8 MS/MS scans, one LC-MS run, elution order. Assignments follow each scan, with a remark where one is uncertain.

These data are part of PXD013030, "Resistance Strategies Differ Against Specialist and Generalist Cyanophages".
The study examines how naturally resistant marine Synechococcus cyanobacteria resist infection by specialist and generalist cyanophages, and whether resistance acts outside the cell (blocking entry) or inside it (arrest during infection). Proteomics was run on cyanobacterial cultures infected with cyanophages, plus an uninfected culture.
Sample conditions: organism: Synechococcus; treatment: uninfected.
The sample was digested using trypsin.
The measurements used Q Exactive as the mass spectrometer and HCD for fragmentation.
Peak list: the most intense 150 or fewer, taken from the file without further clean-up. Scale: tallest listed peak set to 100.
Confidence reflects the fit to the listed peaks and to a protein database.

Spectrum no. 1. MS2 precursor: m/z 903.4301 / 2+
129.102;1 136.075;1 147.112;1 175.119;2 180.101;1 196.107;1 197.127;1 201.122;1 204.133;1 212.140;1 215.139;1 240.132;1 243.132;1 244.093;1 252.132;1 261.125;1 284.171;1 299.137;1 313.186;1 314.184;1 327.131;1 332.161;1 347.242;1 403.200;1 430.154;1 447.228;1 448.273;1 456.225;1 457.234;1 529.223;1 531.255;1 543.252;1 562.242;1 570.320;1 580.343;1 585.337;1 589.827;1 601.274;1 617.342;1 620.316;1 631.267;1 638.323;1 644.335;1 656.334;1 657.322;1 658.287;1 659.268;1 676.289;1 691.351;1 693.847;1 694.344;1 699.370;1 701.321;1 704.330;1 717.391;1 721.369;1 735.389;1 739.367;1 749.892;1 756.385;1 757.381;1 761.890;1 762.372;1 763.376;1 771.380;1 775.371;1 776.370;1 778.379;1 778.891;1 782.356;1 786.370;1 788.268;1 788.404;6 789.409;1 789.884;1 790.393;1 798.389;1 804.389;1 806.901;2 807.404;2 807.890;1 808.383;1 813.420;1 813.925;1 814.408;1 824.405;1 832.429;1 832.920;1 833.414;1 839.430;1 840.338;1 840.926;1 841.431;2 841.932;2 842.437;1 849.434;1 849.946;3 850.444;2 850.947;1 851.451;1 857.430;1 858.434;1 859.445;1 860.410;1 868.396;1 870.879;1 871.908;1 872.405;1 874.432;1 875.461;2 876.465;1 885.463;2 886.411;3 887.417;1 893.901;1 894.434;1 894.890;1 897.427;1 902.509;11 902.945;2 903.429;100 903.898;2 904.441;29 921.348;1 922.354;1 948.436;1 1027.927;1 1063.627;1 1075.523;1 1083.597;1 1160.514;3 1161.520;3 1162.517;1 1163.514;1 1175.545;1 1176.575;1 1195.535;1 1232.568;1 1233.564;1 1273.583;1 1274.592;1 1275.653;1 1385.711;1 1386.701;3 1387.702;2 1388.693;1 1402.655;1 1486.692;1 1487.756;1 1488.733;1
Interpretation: LM[Oxidation]AAQIPDADGTTEAQR at M+2
Posterior probability: 50%
Also possible: another sequence or form, probability 50%
Measured neutral mass: 1804.846 Da (M+2 peak)
Marked peaks: 175.119: y1, 762.372: y7, 948.436: y9, 1160.514: y11, 1273.583: y12, 701.321: y13²⁺, 261.125: b2, 332.161: b3, 403.200: b4, 531.255: b5, 644.335: b6, 197.127: b2-CH4SO, 580.343: b6-CH4SO, 893.901: precursor-NH3²⁺, 763.376: y7+i, 1161.520: y11+i, 1162.517: y11+2i, 1163.514: y11+3i, 1274.592: y12+i

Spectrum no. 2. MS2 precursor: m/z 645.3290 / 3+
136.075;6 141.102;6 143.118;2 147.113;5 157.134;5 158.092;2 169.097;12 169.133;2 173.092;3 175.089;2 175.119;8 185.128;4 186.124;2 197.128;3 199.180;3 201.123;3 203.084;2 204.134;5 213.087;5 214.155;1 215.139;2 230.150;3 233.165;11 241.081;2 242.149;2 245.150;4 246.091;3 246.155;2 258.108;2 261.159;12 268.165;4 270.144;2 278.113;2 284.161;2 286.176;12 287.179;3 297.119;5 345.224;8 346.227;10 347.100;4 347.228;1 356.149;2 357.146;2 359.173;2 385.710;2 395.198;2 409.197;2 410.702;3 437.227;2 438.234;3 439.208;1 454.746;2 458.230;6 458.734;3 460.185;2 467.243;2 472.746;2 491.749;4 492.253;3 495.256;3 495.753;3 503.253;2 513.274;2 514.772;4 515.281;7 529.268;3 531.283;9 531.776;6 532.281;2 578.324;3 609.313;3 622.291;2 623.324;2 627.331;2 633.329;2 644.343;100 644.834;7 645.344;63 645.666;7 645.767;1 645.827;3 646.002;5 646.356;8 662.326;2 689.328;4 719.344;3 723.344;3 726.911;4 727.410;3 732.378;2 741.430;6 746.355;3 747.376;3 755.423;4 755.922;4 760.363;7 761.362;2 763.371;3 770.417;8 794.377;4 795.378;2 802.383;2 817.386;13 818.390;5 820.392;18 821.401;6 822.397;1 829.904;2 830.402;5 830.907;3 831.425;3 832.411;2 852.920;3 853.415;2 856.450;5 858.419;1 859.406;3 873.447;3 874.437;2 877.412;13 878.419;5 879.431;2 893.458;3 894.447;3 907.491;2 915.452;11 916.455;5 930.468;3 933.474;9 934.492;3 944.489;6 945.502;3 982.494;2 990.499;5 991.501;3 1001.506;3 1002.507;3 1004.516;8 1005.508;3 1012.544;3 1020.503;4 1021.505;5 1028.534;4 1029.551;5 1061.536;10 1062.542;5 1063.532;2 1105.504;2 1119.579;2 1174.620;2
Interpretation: TKC[Carbamidomethyl]DALAIAIGTSHGAYK[Carbamidomethyl]
Posterior probability: 55%
Also possible: TKC[Carbamidomethyl]DALAIAIGTSH[Carbamidomethyl]GAYK, probability 15%; another sequence or form, probability 30%
Measured neutral mass: 1932.965 Da
Marked peaks, taking the likeliest candidate: 204.134: y1, 438.234: y3, 495.256: y4, 719.344: y6, 820.392: y7, 410.702: y7²⁺, 877.412: y8, 439.208: y8²⁺, 990.499: y9, 1061.536: y10, 1174.620: y11, 852.920: y16²⁺, 230.150: b2, 689.328: b6, 760.363: b7, 873.447: b8, 437.227: b8²⁺, 944.489: b9, 472.746: b9²⁺, 186.124: y1-H2O, 802.383: y7-H2O, 859.406: y8-H2O, 242.149: internal AIG, 347.100: internal C[Carbamidomethyl]DA, 460.185: internal C[Carbamidomethyl]DAL, 136.075: Imm-Y, 761.362: b7+i, 821.401: y7+i, 822.397: y7+2i, 853.415: y16²⁺+i, 878.419: y8+i, 991.501: y9+i, 1062.542: y10+i

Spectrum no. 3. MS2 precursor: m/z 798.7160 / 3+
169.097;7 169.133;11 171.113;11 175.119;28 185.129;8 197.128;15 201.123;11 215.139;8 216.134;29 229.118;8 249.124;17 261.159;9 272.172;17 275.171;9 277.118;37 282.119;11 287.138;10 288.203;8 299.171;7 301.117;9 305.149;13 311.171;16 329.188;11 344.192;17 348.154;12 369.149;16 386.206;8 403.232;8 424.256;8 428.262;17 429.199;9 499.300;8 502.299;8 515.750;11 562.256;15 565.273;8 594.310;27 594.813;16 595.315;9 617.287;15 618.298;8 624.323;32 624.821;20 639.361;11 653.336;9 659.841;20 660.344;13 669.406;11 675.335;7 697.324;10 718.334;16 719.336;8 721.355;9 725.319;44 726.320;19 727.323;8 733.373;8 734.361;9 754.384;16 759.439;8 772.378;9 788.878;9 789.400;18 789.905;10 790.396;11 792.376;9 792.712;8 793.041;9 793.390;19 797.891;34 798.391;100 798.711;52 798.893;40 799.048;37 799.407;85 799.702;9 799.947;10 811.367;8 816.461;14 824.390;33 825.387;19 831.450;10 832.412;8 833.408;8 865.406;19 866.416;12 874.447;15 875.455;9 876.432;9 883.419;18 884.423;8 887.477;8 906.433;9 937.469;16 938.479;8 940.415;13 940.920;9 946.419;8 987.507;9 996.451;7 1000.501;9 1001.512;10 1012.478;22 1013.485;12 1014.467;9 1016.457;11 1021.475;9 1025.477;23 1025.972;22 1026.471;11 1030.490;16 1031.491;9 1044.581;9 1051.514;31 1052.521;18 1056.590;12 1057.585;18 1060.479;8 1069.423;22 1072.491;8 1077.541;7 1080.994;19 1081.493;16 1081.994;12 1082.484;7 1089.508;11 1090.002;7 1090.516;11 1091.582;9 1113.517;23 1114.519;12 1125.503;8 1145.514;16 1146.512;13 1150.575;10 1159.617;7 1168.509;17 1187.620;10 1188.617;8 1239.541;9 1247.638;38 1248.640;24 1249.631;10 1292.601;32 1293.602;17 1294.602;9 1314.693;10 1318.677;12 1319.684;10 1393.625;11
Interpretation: SKQGLEELDTFDFEDHVQQK at M+1
Posterior probability: 99%
Also possible: none in contention
Modified residues: none
Monoisotopic mass: 2392.1183 Da
Measured neutral mass: 2393.126 Da (M+1 peak)
Residues whose order the peaks leave open: S1-K2, G4-L5, L8-D9, Q19-K20
Marked peaks: 275.171: y2, 403.232: y3, 502.299: y4, 639.361: y5, 754.384: y6, 883.419: y7, 1030.490: y8, 515.750: y8²⁺, 1145.514: y9, 1292.601: y10, 1393.625: y11, 697.324: y11²⁺, 811.367: y13²⁺, 940.415: y15²⁺, 1025.477: y17²⁺, 1089.508: y18²⁺, 216.134: b2, 344.192: b3, 772.378: b7, 1000.501: b9, 946.419: b16²⁺, 386.206: y3-NH3, 865.406: y7-H2O, 1012.478: y8-H2O, 1016.457: y17-H2O²⁺, 1080.994: y18-NH3²⁺, 792.376: precursor-H2O³⁺, 299.171: internal QGL, 429.199: internal GLEE, 792.712: precursor-H2O³⁺+i, 793.041: precursor-H2O³⁺+2i, 866.416: y7-H2O+i, 884.423: y7+i, 940.920: y15²⁺+i, 1001.512: b9+i, 1013.485: y8-H2O+i, 1025.972: y17²⁺+i, 1026.471: y17²⁺+2i, 1031.491: y8+i, 1081.493: y18-NH3²⁺+i, 1081.994: y18-NH3²⁺+2i, 1090.002: y18²⁺+i, 1146.512: y9+i, 1293.602: y10+i, 1294.602: y10+2i

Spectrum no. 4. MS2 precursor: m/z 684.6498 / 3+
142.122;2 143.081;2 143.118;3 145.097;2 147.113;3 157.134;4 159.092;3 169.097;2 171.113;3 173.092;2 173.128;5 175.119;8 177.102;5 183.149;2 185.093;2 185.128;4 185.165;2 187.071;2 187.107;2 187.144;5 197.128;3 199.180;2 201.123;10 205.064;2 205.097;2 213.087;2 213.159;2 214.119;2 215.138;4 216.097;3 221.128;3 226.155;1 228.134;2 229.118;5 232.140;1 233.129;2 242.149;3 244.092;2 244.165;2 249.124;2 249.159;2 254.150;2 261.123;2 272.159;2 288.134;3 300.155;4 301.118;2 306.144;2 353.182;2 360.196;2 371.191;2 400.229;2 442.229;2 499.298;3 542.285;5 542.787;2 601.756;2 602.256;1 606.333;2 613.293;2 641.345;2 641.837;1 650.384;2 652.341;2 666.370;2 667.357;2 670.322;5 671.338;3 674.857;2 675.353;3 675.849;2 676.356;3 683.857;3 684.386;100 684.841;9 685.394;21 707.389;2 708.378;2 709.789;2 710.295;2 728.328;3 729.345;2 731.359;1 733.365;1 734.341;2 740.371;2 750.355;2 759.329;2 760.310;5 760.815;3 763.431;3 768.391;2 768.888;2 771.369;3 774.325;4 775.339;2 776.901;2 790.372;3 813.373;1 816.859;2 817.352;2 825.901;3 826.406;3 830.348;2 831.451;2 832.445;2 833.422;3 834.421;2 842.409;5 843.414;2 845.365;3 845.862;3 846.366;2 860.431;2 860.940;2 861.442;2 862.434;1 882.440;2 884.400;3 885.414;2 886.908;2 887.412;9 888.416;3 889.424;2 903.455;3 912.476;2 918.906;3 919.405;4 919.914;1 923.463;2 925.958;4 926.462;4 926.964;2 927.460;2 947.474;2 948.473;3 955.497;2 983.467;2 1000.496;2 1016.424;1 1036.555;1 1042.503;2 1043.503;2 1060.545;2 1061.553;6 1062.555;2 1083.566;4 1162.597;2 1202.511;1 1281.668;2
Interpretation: ITFGLTTDWGEAHM[Oxidation]DQGR at M+1
Posterior probability: 75%
Also possible: another sequence or form, probability 25%
Measured neutral mass: 2050.928 Da (M+1 peak)
Marked peaks: 175.119: y1, 232.140: y2, 360.196: y3, 759.329: y6, 830.348: y7, 1016.424: y9, 1202.511: y10, 601.756: y10²⁺, 709.789: y12²⁺, 760.310: y13²⁺, 816.859: y14²⁺, 845.365: y15²⁺, 918.906: y16²⁺, 215.138: b2, 197.128: b2-H2O, 187.144: a2, 159.092: Imm-W, 602.256: y10²⁺+i, 710.295: y12²⁺+i, 760.815: y13²⁺+i, 845.862: y15²⁺+i, 846.366: y15²⁺+2i, 919.405: y16²⁺+i, 919.914: y16²⁺+2i

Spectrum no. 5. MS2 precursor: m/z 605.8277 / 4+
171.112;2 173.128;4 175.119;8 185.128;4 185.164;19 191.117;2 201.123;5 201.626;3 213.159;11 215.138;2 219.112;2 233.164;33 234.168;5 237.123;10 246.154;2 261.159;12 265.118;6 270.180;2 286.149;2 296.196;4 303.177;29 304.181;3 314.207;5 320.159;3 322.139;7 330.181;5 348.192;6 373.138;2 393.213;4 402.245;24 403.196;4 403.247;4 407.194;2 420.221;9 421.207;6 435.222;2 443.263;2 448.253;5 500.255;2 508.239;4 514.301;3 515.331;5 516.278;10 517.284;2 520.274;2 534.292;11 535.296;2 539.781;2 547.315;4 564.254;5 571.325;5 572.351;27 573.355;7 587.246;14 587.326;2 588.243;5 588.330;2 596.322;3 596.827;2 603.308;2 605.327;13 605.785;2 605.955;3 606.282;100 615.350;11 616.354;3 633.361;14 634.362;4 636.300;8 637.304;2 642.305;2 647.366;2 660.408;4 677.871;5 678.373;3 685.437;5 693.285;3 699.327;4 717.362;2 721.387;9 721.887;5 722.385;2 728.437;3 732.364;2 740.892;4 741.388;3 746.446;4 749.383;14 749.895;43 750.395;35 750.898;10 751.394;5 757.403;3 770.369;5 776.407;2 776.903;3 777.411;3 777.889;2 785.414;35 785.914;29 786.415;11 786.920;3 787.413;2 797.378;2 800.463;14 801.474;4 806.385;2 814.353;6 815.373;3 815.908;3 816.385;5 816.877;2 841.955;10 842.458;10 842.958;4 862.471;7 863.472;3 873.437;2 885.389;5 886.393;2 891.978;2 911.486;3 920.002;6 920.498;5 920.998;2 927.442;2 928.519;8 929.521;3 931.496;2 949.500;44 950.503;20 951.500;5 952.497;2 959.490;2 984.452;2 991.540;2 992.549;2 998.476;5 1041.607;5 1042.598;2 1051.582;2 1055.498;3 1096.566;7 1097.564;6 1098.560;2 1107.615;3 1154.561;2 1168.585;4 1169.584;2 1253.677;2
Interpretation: no peptide assigned
Measured neutral mass: 2419.282 Da

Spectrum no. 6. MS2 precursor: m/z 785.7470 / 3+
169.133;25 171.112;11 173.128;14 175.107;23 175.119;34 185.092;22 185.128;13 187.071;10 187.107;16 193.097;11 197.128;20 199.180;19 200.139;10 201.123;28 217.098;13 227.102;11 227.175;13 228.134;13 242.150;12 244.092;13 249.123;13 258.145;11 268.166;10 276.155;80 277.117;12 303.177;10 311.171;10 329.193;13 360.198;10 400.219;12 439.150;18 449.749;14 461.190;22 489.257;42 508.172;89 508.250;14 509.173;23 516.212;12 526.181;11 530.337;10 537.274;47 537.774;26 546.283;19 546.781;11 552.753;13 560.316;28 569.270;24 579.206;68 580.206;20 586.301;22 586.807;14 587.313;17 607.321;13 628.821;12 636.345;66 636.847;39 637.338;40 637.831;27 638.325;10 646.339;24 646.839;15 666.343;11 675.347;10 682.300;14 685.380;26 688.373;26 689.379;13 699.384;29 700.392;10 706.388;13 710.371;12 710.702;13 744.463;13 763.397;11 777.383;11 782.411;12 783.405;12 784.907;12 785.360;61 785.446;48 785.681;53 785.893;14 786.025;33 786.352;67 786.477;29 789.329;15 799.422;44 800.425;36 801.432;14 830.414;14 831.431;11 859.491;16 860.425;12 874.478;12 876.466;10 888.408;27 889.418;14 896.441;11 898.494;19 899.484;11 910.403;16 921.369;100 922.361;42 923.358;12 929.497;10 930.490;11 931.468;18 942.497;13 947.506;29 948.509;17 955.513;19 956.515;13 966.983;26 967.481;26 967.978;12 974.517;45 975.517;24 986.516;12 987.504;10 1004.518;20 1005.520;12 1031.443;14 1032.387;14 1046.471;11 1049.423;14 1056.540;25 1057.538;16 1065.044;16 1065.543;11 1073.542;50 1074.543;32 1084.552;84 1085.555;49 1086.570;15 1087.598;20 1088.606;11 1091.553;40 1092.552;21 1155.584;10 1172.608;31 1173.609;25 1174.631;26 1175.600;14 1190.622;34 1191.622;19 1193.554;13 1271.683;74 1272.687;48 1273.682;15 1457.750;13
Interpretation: [Carbamidomethyl]-RFQPVNVGEPSIDDTIEILR
Posterior probability: 70%
Also possible: another sequence or form, probability 30%
Measured neutral mass: 2354.219 Da
Marked peaks: 175.119: y1, 530.337: y4, 744.463: y6, 859.491: y7, 974.517: y8, 1087.598: y9, 1174.631: y10, 1271.683: y11, 636.345: y11²⁺, 1457.750: y13, 489.257: b3, 685.380: b5, 799.422: b6, 400.219: b6²⁺, 898.494: b7, 449.749: b7²⁺, 955.513: b8, 1084.552: b9, 876.466: y16-H2O²⁺, 311.171: internal PVN, 636.847: y11²⁺+i, 800.425: b6+i, 801.432: b6+2i, 956.515: b8+i, 975.517: y8+i, 1085.555: b9+i, 1088.606: y9+i, 1272.687: y11+i, 1273.682: y11+2i

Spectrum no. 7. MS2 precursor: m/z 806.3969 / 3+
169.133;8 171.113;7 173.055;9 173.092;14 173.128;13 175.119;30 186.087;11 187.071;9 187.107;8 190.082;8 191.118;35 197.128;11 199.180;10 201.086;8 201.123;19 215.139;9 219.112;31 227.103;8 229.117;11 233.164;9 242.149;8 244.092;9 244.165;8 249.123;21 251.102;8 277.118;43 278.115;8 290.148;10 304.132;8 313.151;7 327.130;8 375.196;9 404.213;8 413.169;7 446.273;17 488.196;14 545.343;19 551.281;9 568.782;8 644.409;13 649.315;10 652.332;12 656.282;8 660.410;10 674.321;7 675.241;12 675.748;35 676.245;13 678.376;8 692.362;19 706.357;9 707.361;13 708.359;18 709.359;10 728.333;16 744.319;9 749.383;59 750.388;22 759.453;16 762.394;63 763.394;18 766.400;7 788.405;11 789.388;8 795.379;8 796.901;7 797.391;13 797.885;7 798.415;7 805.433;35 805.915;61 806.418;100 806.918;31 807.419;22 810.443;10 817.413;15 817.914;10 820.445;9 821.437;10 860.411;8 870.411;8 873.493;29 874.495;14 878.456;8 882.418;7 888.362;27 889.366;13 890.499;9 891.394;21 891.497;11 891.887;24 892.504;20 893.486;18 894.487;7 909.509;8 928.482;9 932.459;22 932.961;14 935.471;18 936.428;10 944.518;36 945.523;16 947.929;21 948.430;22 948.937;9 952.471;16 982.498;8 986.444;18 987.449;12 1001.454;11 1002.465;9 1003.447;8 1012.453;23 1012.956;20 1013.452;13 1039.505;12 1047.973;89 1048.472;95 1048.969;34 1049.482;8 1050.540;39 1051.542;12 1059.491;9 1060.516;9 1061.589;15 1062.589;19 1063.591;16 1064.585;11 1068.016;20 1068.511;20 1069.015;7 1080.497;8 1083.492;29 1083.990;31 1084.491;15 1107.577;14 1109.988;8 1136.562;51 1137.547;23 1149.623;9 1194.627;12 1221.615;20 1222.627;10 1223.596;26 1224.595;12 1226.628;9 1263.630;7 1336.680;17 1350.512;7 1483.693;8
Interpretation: TASAASTNYSLQNYANDVVATVR at M+1
Posterior probability: 90%
Also possible: none in contention
Modified residues: none
Monoisotopic mass: 2415.1666 Da
Measured neutral mass: 2416.169 Da (M+1 peak)
Residues whose order the peaks leave open: T1-A2, S3-Q12, A15-D17, A20-V22
Marked peaks: 175.119: y1, 446.273: y4, 545.343: y5, 644.409: y6, 944.518: y9, 1107.577: y10, 1221.615: y11, 173.092: b2, 766.400: y14-H2O²⁺, 313.151: b4-H2O, 945.523: y9+i, 1222.627: y11+i

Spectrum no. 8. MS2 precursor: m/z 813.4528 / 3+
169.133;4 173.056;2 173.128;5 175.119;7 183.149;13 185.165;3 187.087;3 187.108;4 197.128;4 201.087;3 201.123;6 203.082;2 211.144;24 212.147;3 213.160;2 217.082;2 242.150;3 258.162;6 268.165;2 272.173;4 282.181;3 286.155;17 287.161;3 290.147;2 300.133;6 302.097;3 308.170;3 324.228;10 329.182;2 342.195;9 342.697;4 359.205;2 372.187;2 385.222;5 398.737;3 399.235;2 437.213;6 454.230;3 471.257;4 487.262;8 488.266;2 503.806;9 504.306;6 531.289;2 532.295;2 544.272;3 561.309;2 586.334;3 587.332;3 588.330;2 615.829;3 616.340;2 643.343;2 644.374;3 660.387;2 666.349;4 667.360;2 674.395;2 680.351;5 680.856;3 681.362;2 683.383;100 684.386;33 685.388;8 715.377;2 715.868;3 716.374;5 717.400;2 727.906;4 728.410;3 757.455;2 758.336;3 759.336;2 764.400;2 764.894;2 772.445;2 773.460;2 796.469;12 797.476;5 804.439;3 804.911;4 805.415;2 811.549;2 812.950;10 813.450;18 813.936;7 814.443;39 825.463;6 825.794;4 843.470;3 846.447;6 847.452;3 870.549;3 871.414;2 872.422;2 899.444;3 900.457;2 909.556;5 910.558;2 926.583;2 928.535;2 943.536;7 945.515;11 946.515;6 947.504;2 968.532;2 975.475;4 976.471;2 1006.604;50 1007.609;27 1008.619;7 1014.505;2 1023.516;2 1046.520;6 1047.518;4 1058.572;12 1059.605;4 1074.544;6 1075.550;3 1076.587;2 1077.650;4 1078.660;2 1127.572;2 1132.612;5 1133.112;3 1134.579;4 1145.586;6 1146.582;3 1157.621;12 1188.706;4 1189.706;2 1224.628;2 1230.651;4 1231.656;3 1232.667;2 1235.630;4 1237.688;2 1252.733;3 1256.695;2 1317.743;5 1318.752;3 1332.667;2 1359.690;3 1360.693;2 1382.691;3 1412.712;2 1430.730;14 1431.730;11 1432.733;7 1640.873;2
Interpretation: VWVFKGEVLGDEAPLIPVGASPR at M+2
Posterior probability: 99%
Also possible: none in contention
Modified residues: none
Monoisotopic mass: 2435.3213 Da
Measured neutral mass: 2437.337 Da (M+2 peak)
Residues whose order the peaks leave open: V1-W2, F4-K5, L9-D11, G19-A20
Marked peaks: 175.119: y1, 272.173: y2, 359.205: y3, 487.262: y5, 586.334: y6, 683.383: y7, 342.195: y7²⁺, 796.469: y8, 398.737: y8²⁺, 909.556: y9, 1006.604: y10, 503.806: y10²⁺, 1077.650: y11, 286.155: b2, 385.222: b3, 660.387: b5, 717.400: b6, 846.447: b7, 945.515: b8, 1230.651: b11, 615.829: b11²⁺, 1359.690: b12, 680.351: b12²⁺, 1430.730: b13, 715.868: b13²⁺, 764.400: b14²⁺, 1640.873: b15, 666.349: y7-NH3, 1412.712: b13-H2O, 258.162: a2, 169.133: internal PV-CO, 173.056: internal GD, 183.149: internal PL-CO, 185.165: internal VL-CO, 197.128: internal PV, 201.087: internal EA, 211.144: internal PL, 213.160: internal VL, 282.181: internal APL, 302.097: internal GDE, 324.228: internal PLI, 212.147: internal PL+i, 287.161: b2+i, 342.697: y7²⁺+i, 399.235: y8²⁺+i, 488.266: y5+i, 504.306: y10²⁺+i, 587.332: y6+i, 588.330: y6+2i, 680.856: b12²⁺+i, 681.362: b12²⁺+2i, 684.386: y7+i, 685.388: y7+2i, 716.374: b13²⁺+i, 797.476: y8+i, 847.452: b7+i, 910.558: y9+i, 946.515: b8+i, 1007.609: y10+i, 1008.619: y10+2i, 1078.660: y11+i, 1231.656: b11+i, 1232.667: b11+2i, 1360.693: b12+i, 1431.730: b13+i, 1432.733: b13+2i